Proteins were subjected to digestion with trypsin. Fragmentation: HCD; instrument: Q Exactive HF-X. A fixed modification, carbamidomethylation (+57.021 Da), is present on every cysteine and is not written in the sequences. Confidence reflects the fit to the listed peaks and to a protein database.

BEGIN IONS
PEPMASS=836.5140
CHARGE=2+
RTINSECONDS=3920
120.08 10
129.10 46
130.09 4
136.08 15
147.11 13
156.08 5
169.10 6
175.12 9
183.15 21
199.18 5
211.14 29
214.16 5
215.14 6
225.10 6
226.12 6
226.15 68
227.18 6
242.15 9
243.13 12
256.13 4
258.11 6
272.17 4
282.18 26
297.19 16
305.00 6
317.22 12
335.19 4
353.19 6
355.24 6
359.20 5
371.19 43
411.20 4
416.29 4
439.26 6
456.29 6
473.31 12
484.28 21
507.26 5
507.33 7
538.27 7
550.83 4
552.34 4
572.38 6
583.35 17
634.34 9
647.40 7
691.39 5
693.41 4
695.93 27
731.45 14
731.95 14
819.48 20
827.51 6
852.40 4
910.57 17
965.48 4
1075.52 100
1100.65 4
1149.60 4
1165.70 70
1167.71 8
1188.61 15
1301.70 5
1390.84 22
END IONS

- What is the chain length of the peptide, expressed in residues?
  Length: 17 residues.

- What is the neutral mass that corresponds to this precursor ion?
  The value is 1671.013 Da, the product of (m/z − 1.00728) and 2.

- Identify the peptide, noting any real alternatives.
  PLAPKPGTPLQVGVGLK
Certainty: very high, 99%
Other possibilities: none

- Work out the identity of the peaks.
  129.10: y1-H2O | 130.09: y1-NH3 | 147.11: y1 | 183.15: a2 | 211.14: b2 | 256.13: internal-PGT | 282.18: b3 | 297.19: internal-APK | 317.22: y3 | 353.19: internal-PGTP | 416.29: y4 | 456.29: y5-NH3 | 473.31: y5 | 507.33: b5 | 550.83: b11^2 | 572.38: y6 | 583.35: y12^2 | 647.40: y13^2 | 695.93: y14^2 | 731.45: y15^2 | 731.95: y15^2 isotope | 827.51: precursor-H2O^2 | 910.57: y9 | 1100.65: b11 | 1165.70: y12 | 1390.84: y14

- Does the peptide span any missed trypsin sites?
  None present.

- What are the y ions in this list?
  y1, y3, y4, y5, y6, y9, y12, y13, y14 and y15.

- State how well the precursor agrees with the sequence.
  Expected m/z 836.5114; deviation +3.1 ppm.

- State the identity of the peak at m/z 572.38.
  Assignment for m/z 572.38: y6, i.e. the last 6 residues (VGVGLK), charge 1+.